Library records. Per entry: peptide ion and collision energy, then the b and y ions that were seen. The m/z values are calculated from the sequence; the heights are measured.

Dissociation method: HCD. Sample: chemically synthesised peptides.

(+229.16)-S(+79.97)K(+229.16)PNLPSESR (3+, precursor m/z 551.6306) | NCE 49
175.119 779 y1
262.151 999 y2
288.143 20 y5^2
377.717 40 b2^2
391.194 60 y3
397.169 70 b1
478.226 110 y4
483.265 50 b4^2
575.278 430 y5
628.862 20 y9^2
688.362 70 y6
802.405 40 y7
899.458 230 y8
1262.691 30 b7

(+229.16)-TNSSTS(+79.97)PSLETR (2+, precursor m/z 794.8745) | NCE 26
175.119 100 y1
276.167 340 y2
331.218 70 b1
405.209 140 y3
445.261 40 b2
518.293 60 y4
532.293 40 b3
619.325 60 b4
702.378 999 y6
720.373 40 b5
869.376 20 y7
970.424 10 y8
1313.582 40 b10

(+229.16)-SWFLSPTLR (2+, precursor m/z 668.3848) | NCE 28
175.119 999 y1
288.203 80 y2
317.202 639 b1
417.248 10 y7^2
486.303 130 y4
503.282 240 b2
573.336 210 y5
650.350 180 b3
686.420 120 y6
763.434 170 b4
833.488 130 y7
850.466 270 b5
1019.567 140 y8
1161.651 40 b8

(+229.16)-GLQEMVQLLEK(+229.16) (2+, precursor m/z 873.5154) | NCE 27
287.192 110 b1
376.276 999 y1
400.276 390 b2
505.318 559 y2
528.334 310 b3
618.402 430 y3
657.377 400 b4
731.486 310 y4
788.417 410 b5
859.545 480 y5
887.486 470 b6
958.613 230 y6
1015.544 250 b7
1089.654 200 y7
1128.628 260 b8
1218.697 130 y8
1241.713 210 b9
1346.755 150 y9
1370.755 270 b10

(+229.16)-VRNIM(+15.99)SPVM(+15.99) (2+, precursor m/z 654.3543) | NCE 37
166.053 999 y1
265.122 253 y2
329.239 126 b1
356.737 253 b4^2
362.174 569 y3
430.255 341 b5^2
449.206 177 y4
473.771 506 b6^2
485.340 164 b2
522.297 303 b7^2
571.831 379 b8^2
599.383 278 b3
712.467 266 b4
859.502 152 b5
946.534 266 b6

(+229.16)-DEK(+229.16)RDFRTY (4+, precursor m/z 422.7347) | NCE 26
182.081 120 y1
283.129 50 y2
329.871 90 b4^3
345.197 529 b1
368.213 230 b5^3
405.566 999 y7^3
416.252 200 b3^2
417.236 30 b6^3
439.230 60 y3
448.580 759 y8^3
469.270 50 b7^3
474.240 490 b2
502.952 40 b8^3
586.298 260 y4
701.325 170 y5

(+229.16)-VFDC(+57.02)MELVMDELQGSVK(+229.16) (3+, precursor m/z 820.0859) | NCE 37
329.239 80 b1
376.276 909 y1
475.344 280 y2
562.376 280 y3
591.334 210 b3
619.398 949 y4
747.456 420 y5
751.365 410 b4
860.540 140 y6
882.405 240 b5
1011.448 999 b6
1104.610 80 y8
1124.532 609 b7
1223.600 320 b8
1235.650 60 y9
1354.641 60 b9
1598.710 40 b11

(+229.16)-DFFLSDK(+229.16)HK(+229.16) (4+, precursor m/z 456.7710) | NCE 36
257.171 220 y2^2
290.869 120 y3^3
329.211 30 y4^3
345.197 320 b1
358.222 70 y5^3
376.276 390 y1
395.917 20 y6^3
435.800 340 y3^2
483.603 10 b8^3
492.266 849 b2
493.313 170 y4^2
513.335 190 y2
536.829 999 y5^2
593.371 250 y6^2
639.334 739 b3
656.371 120 b7^2
666.906 20 y7^2
752.418 80 b4
839.450 20 b5
954.477 110 b6

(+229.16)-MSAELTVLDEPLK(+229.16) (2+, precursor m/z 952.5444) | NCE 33
361.211 300 b1
376.276 559 y1
448.243 190 b2
489.360 30 y2
519.280 190 b3
586.413 999 y3
648.322 519 b4
715.455 639 y4
761.406 310 b5
830.482 240 y5
862.454 330 b6
961.523 270 b7
1042.635 140 y7
1074.607 140 b8
1143.682 140 y8
1189.634 360 b9
1256.766 70 y9
1318.676 200 b10
1385.809 30 y10
1456.846 30 y11
1528.813 30 b12
1543.878 40 y12

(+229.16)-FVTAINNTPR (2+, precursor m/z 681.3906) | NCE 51
175.119 579 y1
272.172 450 y2
373.219 70 y3
377.239 999 b1
476.307 619 b2
487.262 70 y4
577.355 819 b3
601.305 50 y5
648.392 689 b4
761.476 110 b5
785.426 50 y7
875.519 70 b6